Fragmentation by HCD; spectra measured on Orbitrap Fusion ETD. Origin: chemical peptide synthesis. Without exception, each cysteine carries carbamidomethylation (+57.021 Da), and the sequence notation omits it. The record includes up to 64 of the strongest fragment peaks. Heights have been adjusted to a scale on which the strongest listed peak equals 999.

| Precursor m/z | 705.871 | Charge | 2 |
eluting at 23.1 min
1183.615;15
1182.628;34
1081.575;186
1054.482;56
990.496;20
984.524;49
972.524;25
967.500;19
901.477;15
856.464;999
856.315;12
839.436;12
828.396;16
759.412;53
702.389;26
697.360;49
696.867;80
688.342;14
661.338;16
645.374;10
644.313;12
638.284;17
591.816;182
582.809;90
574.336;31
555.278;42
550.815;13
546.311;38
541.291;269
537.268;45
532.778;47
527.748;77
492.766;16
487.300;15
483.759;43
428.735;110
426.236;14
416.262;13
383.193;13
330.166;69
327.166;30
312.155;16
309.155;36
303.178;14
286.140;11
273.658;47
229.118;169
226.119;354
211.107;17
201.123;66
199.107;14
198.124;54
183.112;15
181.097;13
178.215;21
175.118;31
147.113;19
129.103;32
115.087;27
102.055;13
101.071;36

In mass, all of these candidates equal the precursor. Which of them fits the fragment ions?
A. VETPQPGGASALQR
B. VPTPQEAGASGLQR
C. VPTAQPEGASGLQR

A: VETPQPGGASALQR. Matching the b and y ions to the spectrum gives 19 for A, 4 for B and 3 for C.

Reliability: 99%
Ions assigned: y9 856.464 | int. PQ 226.119 | y11^2 541.291 | y11 1081.575 | y12^2 591.816 | b2 229.118 | y9^2 428.735 | y12-18^2 582.809 | precursor-18^2 696.867 | b3 330.166 | a2 201.123 | int. PQ-28 198.124 | y8 759.412 | precursor-17^2 697.360 | y10 984.524 | y11-17^2 532.778 | b5-18 537.268 | y10-18^2 483.759 | b5 555.278 | int. TPQ-18 309.155 | immonium Q 101.071 | y12 1182.628 | y5 574.336 | y1 175.118 | int. TPQ 327.166 | y7 702.389 | y10-17 967.500 | b2-18 211.107 | y10^2 492.766 | b3-18 312.155 | y12 isotope 1183.615 | y4 487.300 | y2 303.178 | int. TP 199.107 | y3 416.262 | immonium E 102.055 | int. TP-18 181.097 | y9-17 839.436 | y6 645.374